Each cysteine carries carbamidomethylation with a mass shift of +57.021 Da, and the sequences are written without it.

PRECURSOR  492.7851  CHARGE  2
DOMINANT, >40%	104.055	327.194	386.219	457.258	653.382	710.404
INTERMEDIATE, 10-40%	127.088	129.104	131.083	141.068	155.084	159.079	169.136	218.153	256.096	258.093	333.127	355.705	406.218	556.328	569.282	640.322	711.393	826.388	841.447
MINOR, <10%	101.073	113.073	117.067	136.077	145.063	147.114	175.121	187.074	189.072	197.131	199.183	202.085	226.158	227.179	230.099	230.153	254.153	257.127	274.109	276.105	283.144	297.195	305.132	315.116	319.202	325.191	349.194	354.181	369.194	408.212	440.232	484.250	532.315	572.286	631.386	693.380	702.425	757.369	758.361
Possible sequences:
1. GPQAVNVTKA (0.90)
Modifications: none; Elemental formula: C42H73N13O14; Matched intensity: 9%; Protein match: Cold-shock protein (RAK27_02485, A0AAW9JXU8); Location: 57-66; Taxon: Carnobacterium maltaromaticum; Measured neutral mass: 983.556 Da; Residues the ladder does not order: G1-P2, N6-V7, K9-A10
Peaks accounted for: b2 = 155.084, a2 = 127.088, y2 = 218.153, y7 = 702.425, Imm-Q = 101.073, y6 = 631.386, y5 = 532.315, y3 = 319.202, b3 = 283.144, b4 = 354.181

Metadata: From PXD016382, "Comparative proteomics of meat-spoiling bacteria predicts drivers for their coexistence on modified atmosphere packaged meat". Experimental condition: material: bacterial cells; medium: meat simulation medium; time: exponential growth phase. Peptides were produced with trypsin as the protease. Instrument used: Q Exactive HF-X. Fragmentation used: HCD.